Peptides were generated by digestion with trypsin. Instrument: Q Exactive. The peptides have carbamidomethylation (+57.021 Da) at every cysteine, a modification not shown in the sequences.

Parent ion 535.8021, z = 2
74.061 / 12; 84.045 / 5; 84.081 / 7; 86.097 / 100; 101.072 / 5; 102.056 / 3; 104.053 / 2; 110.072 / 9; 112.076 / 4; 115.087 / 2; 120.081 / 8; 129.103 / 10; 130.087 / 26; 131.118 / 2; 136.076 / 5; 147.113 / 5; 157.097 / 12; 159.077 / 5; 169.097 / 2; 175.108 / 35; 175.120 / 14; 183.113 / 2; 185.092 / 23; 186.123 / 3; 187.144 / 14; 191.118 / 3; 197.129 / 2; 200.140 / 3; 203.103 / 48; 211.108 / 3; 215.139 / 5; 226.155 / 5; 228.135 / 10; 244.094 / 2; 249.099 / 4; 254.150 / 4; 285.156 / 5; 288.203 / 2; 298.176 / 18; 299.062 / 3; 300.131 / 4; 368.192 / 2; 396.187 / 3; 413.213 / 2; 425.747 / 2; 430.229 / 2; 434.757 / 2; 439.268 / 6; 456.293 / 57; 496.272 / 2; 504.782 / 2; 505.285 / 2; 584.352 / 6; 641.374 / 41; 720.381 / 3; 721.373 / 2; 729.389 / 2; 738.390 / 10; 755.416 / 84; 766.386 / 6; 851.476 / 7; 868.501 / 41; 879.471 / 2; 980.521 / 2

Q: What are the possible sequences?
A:
1. TTINGQPALR | very high

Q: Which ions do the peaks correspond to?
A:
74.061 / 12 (a1); 84.045 / 5 (imm(Q-NH3)); 84.081 / 7 (unknown); 86.097 / 100 (imm(L/I)); 101.072 / 5 (imm(Q)); 102.056 / 3 (unknown); 104.053 / 2 (unknown); 110.072 / 9 (unknown); 112.076 / 4 (unknown); 115.087 / 2 (unknown); 120.081 / 8 (unknown); 129.103 / 10 (unknown); 130.087 / 26 (unknown); 131.118 / 2 (unknown); 136.076 / 5 (unknown); 147.113 / 5 (unknown); 157.097 / 12 (unknown); 159.077 / 5 (unknown); 169.097 / 2 (internal-PA); 175.108 / 35 (a2); 175.120 / 14 (y1); 183.113 / 2 (unknown); 185.092 / 23 (b2-H2O); 186.123 / 3 (unknown); 187.144 / 14 (internal-TI-CO); 191.118 / 3 (unknown); 197.129 / 2 (internal-TI-H2O); 200.140 / 3 (internal-IN-CO); 203.103 / 48 (b2); 211.108 / 3 (unknown); 215.139 / 5 (internal-TI); 226.155 / 5 (unknown); 228.135 / 10 (internal-IN); 244.094 / 2 (unknown); 249.099 / 4 (unknown); 254.150 / 4 (unknown); 285.156 / 5 (internal-ING); 288.203 / 2 (y2); 298.176 / 18 (b3-H2O); 299.062 / 3 (unknown); 300.131 / 4 (internal-NGQ); 368.192 / 2 (unknown); 396.187 / 3 (unknown); 413.213 / 2 (internal-INGQ); 425.747 / 2 (unknown); 430.229 / 2 (b4); 434.757 / 2 (y8(2+)); 439.268 / 6 (y4-NH3); 456.293 / 57 (y4); 496.272 / 2 (unknown); 504.782 / 2 (unknown); 505.285 / 2 (unknown); 584.352 / 6 (y5); 641.374 / 41 (y6); 720.381 / 3 (unknown); 721.373 / 2 (unknown); 729.389 / 2 (unknown); 738.390 / 10 (y7-NH3); 755.416 / 84 (y7); 766.386 / 6 (unknown); 851.476 / 7 (y8-NH3); 868.501 / 41 (y8); 879.471 / 2 (unknown); 980.521 / 2 (unknown)

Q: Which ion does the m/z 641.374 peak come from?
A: The peak at m/z 641.374 belongs to y6, i.e. the last 6 residues (GQPALR), charge 1+.

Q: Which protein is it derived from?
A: Leucine--tRNA ligase (leuS, Q7N755), residues 476 to 485.

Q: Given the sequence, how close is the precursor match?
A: The calculated m/z comes out at 535.8013, for an error of +1.5 ppm.

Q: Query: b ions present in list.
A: b2 and b4.